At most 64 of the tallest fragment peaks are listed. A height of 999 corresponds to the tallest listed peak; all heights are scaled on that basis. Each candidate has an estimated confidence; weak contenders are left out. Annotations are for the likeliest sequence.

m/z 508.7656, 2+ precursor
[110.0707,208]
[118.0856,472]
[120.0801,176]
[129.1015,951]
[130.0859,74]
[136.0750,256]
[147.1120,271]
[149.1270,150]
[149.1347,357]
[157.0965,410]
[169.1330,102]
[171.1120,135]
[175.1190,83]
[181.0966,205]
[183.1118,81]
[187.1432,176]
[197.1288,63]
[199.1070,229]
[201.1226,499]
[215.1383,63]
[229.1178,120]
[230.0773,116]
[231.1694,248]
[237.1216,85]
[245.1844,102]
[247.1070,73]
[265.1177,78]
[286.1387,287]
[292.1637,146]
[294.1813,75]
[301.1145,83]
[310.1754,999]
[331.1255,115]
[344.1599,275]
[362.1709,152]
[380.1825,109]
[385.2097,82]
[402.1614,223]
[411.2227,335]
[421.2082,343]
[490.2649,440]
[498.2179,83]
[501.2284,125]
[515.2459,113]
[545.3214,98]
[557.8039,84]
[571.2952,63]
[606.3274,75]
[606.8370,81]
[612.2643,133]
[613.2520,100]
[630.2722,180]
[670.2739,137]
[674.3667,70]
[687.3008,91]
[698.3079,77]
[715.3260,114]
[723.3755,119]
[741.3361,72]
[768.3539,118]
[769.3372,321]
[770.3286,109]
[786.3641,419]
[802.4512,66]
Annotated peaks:
a2 129.1015
y1 118.0856
b8 786.3641
b2 157.0965
b8-NH3 769.3372
b3 286.1387
y2 231.1694
internal-TDNA 402.1614
b8-H2O 768.3539
internal-TDN 331.1255
b7 715.3260
internal-DNA 301.1145
b4 385.2097
Best candidate: GVEVTDNALV
Est. probability: 0.99
Other possibilities: none
Monoisotopic mass: 1015.5186 Da | Mass error: -1.9 ppm | Matched intensity: 31% | Bond coverage: 6 of 9 | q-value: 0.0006 | Protein match: Retinoid isomerohydrolase (RPE65, Q16518) | Residues: 125-134 | Protein's organism: Homo sapiens | Peptide ends: one end was not made by the enzyme | Order not fixed by the main ion series: G1-V2, T5-N7

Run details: This sample is of Homo sapiens origin. Experimental condition: material: retinal pigment epithelium, organelle-enriched fraction; clinical group: early AMD (Minnesota Grading System stage 2). Peptides were generated by digestion with trypsin. The measurements were made on Orbitrap Fusion Lumos.